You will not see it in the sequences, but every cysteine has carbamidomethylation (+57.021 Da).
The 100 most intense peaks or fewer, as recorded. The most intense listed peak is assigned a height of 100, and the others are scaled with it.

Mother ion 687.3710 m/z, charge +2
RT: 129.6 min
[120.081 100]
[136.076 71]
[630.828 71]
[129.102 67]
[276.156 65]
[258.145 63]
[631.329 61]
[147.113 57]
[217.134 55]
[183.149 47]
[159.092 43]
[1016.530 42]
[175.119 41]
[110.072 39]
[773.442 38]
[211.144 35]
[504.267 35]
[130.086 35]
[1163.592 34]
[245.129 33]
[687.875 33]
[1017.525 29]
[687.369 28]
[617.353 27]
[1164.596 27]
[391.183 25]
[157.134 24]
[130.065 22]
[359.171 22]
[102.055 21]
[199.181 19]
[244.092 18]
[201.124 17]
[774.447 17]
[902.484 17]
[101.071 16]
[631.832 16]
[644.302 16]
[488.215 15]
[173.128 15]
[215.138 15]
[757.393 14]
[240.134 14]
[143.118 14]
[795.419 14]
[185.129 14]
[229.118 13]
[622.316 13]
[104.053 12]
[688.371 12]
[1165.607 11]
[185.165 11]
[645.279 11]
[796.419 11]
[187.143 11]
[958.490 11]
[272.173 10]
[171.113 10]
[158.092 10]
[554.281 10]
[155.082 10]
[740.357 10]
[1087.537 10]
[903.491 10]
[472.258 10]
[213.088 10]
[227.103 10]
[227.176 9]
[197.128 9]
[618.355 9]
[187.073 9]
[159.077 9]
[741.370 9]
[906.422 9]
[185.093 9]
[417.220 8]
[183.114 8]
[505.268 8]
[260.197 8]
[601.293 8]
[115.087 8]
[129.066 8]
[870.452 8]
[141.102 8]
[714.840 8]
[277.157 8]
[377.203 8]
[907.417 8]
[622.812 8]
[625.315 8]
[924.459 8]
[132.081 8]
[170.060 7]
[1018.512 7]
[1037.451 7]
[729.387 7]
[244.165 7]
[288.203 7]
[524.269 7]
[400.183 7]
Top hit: LPFNEGVILN(+0.98)EK (prob. 99%)
Error: +2.6 ppm
Matched intensity: 66%
Bond coverage: 10 of 11
From protein: ATP-binding cassette sub-family B member 10, mitochondrial (ABCB10, Q9NRK6)
Residues: 475-486
Taxon: Homo sapiens
Marked peaks:
* 120.08 = F immonium
* 630.83 = y11++
* 129.10 = y1-H2O
* 276.16 = y2
* 258.15 = y2-H2O
* 631.33 = y11++ M+1
* 147.11 = y1
* 217.13 = PF-CO internal
* 183.15 = a2
* 1016.53 = y9
* 773.44 = y7
* 211.14 = b2
* 504.27 = y4
* 130.09 = y1-NH3
* 1163.59 = y10
* 245.13 = PF internal
* 687.88 = precursor++ M+1
* 1017.53 = y9 M+1
* 687.37 = precursor++
* 617.35 = y5
* 1164.60 = y10 M+1
* 391.18 = y3
* 359.17 = PFN internal
* 102.06 = E immonium
* 199.18 = IL-CO internal
* 244.09 = NE internal
* 201.12 = LN(+0.98)-CO internal
* 774.45 = y7 M+1
* 902.48 = y8
* 631.83 = y11++ M+2
* 644.30 = PFNEGV internal
* 488.22 = PFNE internal
* 757.39 = b7
* 229.12 = LN(+0.98) internal
* 622.32 = y11-NH3++
* 688.37 = precursor++ M+2
* 1165.61 = y10 M+2
* 740.36 = b7-NH3
* 903.49 = y8 M+1
* 472.26 = b4
* 227.18 = IL internal
* 618.36 = y5 M+1
* 187.07 = EG internal
* 159.08 = EG-CO internal
* 505.27 = y4 M+1
* 601.29 = b5
* 277.16 = y2 M+1
* 400.18 = NEGV internal

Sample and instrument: The analysed material came from Homo sapiens. Conditions of this sample: method: Q Exactive, LC-MS/MS. The proteins had been digested by trypsin. Spectra were acquired by HCD fragmentation.